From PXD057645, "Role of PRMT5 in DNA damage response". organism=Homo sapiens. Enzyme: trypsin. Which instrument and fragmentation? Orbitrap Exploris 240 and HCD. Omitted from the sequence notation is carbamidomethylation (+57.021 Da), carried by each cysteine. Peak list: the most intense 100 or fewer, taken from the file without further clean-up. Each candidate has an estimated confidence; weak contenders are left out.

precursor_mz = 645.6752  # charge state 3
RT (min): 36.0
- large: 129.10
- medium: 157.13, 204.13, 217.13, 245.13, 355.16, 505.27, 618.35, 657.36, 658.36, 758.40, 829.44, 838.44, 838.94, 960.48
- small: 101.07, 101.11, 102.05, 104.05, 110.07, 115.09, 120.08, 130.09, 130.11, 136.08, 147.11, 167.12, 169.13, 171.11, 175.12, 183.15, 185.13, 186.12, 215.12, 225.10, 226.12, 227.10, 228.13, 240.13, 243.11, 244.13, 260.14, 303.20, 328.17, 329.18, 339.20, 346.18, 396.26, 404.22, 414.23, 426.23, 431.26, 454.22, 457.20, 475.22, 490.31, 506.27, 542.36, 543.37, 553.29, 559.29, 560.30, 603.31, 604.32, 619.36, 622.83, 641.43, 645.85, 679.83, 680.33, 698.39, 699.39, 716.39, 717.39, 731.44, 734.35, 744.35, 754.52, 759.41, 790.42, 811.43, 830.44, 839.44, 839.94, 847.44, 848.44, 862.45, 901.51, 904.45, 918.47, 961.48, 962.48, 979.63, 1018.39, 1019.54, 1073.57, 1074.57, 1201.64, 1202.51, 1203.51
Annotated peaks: y_1-H2O = 129.10; y_6 = 657.36; y_8 = 829.44; y_9 = 960.48; y_15^2 = 838.44; y_15^2 isotope = 838.94; y_7 = 758.40; int. PEQ = 355.16; y_2 = 204.13; y_6 isotope = 658.36; int. PFTEKI = 716.39; b_2 = 260.14; int. PFTEK = 603.31; y_9 isotope = 961.48; y_8 isotope = 830.44; y_1-H2O isotope = 130.11; y_15^2 2nd isotope = 839.44; immonium M = 104.05; y_2-H2O = 186.12; y_3 = 303.20; y_10 = 1073.57; int. PFTE = 475.22; immonium F = 120.08; y_1 = 147.11; b_7 = 862.45; int. PFT = 346.18; y_10 isotope = 1074.57; y_7 isotope = 759.41; b_6 = 734.35; y_4 = 431.26; immonium Q = 101.07; y_6^2 = 329.18; y_1-NH3 = 130.09; int. PFT-H2O = 328.17; y_5 = 560.30; y_15^2 3rd isotope = 839.94; y_4-NH3 = 414.23; immonium E = 102.05; b_2-NH3 = 243.11; y_15^3 = 559.29; a_1 = 101.11; y_8-H2O = 811.43; y_9 2nd isotope = 962.48
Proposed peptide: KMPFTEKIMATPEQVGK [0.99]
Modified residues: none; Calculated mass: 1934.0005 Da; Intensity explained: 63%; Bonds covered: 12 of 16; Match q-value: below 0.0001; Measured neutral mass: 1934.004 Da; Order not fixed by the main ion series: K1-M2, P3-E6